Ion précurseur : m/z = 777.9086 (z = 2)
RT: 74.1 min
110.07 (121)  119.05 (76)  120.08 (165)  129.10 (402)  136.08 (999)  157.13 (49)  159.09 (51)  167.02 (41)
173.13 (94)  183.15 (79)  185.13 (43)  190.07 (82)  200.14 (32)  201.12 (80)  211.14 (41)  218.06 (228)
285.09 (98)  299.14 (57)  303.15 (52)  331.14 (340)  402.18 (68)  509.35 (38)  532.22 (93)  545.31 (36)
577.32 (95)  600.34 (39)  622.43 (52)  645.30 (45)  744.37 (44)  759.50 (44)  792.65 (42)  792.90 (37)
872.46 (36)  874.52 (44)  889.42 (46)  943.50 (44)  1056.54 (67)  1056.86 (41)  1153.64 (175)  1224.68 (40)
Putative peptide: NCLAPLAKVIHDNF (0.99)
Modified residues: none; Chemical formula: C70H111N19O19S; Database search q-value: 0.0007; Protein: Glyceraldehyde-3-phosphate dehydrogenase (GAPDH, P04406); Protein positions: 155-168; Protein's organism: Homo sapiens; Neutral mass: 1553.803 Da; Order not fixed by the main ion series: N1-C2, P5-L6, H11-F14
Fragment assignments:
110.07 (121)[imm(H)]  119.05 (76)[n/a]  120.08 (165)[imm(F)]  129.10 (402)[n/a]  136.08 (999)[n/a]  157.13 (49)[n/a]  159.09 (51)[n/a]  167.02 (41)[n/a]
173.13 (94)[n/a]  183.15 (79)[n/a]  185.13 (43)[n/a]  190.07 (82)[a2]  200.14 (32)[n/a]  201.12 (80)[n/a]  211.14 (41)[n/a]  218.06 (228)[b2]
285.09 (98)[n/a]  299.14 (57)[n/a]  303.15 (52)[a3]  331.14 (340)[b3]  402.18 (68)[b4]  509.35 (38)[int PLAKV]  532.22 (93)[y4]  545.31 (36)[n/a]
577.32 (95)[y10(2+)]  600.34 (39)[n/a]  622.43 (52)[int PLAKVI]  645.30 (45)[y5]  744.37 (44)[y6]  759.50 (44)[n/a]  792.65 (42)[n/a]  792.90 (37)[n/a]
872.46 (36)[y7]  874.52 (44)[n/a]  889.42 (46)[n/a]  943.50 (44)[y8]  1056.54 (67)[n/a]  1056.86 (41)[n/a]  1153.64 (175)[y10]  1224.68 (40)[y11]

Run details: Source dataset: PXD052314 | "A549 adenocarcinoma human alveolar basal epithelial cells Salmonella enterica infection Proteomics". The study covers Escherichia coli and Homo sapiens. A549 cells infected with Salmonella enterica; MAPP proteasome-peptide isolation, proteasome pull-down and whole-cell extract; trypsin digestion for shotgun; label-free LC-MS/MS on Orbitrap Exploris 480. The peptides were analyzed without enzymatic digestion. Precursors were fragmented using HCD; instrument: Orbitrap Exploris 480.